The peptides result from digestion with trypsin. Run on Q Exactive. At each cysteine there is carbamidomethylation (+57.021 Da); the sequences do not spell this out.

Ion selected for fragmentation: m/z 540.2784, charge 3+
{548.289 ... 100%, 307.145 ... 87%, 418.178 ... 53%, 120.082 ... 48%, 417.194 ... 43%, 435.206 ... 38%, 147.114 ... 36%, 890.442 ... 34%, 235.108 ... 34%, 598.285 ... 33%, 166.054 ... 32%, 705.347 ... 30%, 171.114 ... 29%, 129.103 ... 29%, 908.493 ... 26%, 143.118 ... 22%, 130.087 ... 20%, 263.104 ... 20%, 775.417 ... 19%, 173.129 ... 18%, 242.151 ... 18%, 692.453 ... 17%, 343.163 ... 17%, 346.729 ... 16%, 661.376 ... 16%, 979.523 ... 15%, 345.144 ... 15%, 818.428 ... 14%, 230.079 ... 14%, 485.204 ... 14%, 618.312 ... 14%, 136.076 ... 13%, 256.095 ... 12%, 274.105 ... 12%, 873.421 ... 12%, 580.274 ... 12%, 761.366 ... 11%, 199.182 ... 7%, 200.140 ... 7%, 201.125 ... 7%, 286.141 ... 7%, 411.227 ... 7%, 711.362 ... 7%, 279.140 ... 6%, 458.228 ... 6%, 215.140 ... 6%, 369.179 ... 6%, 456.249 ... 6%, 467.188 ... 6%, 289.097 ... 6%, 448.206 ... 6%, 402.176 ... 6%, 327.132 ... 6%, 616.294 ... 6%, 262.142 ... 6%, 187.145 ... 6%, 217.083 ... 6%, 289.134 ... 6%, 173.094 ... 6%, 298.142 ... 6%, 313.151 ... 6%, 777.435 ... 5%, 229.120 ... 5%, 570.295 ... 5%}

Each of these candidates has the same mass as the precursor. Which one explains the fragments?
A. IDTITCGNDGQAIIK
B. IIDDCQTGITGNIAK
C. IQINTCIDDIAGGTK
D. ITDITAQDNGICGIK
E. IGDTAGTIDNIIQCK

Option E.

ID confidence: confident
Annotation:
548.289	y4
307.145	y2
418.178	y3-NH3
417.194	y3-H2O
435.206	y3
147.114	y1
890.442	y7
598.285	b7-H2O
171.114	b2
129.103	y1-H2O
143.118	a2
130.087	y1-NH3
775.417	y6
242.151	IQ internal
343.163	IDN internal
661.376	y5
345.144	GDTA internal
230.079	DN internal
256.095	GDT-H2O internal
274.105	GDT internal
873.421	y7-NH3
201.125	ID-CO internal
286.141	b3
711.362	b8-H2O
458.228	b5
215.140	TI internal
369.179	b4-H2O
456.249	IDNI internal
289.097	QC internal
616.294	b7
187.145	TI-CO internal
217.083	DT internal
289.134	y2-H2O
173.094	TA internal
229.120	ID internal